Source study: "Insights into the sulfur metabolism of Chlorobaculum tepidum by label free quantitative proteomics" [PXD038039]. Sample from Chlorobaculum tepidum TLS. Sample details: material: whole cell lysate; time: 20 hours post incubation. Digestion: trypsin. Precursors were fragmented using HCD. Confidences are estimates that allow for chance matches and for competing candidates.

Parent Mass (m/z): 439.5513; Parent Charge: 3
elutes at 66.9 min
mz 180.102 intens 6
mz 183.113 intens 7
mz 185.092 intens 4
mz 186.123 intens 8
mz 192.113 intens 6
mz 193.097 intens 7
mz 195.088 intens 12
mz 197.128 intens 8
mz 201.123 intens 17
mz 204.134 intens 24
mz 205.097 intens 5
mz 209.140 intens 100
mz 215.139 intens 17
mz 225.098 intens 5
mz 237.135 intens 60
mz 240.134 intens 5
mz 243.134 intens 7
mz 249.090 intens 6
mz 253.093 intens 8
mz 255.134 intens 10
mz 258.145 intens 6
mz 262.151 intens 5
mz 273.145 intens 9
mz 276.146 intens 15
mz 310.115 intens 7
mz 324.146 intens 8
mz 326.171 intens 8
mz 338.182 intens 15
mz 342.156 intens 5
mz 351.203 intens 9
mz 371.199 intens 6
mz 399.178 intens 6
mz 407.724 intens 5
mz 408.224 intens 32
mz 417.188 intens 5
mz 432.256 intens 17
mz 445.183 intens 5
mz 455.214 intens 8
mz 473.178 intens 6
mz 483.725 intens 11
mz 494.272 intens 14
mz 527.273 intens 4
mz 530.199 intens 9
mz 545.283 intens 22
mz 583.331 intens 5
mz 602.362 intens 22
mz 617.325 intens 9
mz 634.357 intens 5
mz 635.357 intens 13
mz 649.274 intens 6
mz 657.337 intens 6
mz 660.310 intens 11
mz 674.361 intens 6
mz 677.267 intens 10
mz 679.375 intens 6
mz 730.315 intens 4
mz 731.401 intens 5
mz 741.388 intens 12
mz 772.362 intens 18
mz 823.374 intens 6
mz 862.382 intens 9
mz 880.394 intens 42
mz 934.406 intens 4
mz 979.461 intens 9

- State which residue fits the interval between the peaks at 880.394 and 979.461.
  It works out to 99.067, which fits valine (V) (residue mass 99.068).

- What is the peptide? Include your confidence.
  HVTVGYDHGFGK, near certain, 99%

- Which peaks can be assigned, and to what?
    183.113 int(VT-H2O)
  186.123 y2-H2O
  195.088 int(HG)
  201.123 int(VT)
  204.134 y2
  205.097 int(GF)
  209.140 a2
  225.098 int(DH-CO)
  237.135 b2
  240.134 int(TVG-H2O)
  253.093 int(DH)
  258.145 int(TVG)
  273.145 y5^2
  310.115 int(DHG)
  338.182 b3
  342.156 int(HGF)
  351.203 y3
  399.178 int(HGFG)
  408.224 y4
  455.214 b8^2
  473.178 int(GYDH)
  483.725 b9^2
  494.272 b5
  545.283 y5
  657.337 b6
  660.310 y6
  772.362 b7
  823.374 y7
  862.382 y8-H2O
  880.394 y8
  979.461 y9

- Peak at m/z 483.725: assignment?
  What appears at m/z 483.725 is b9^2, namely the first 9 residues (HVTVGYDHG), charge 2+.

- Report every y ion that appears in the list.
  y2, y3, y4, y5, y6, y7, y8 and y9.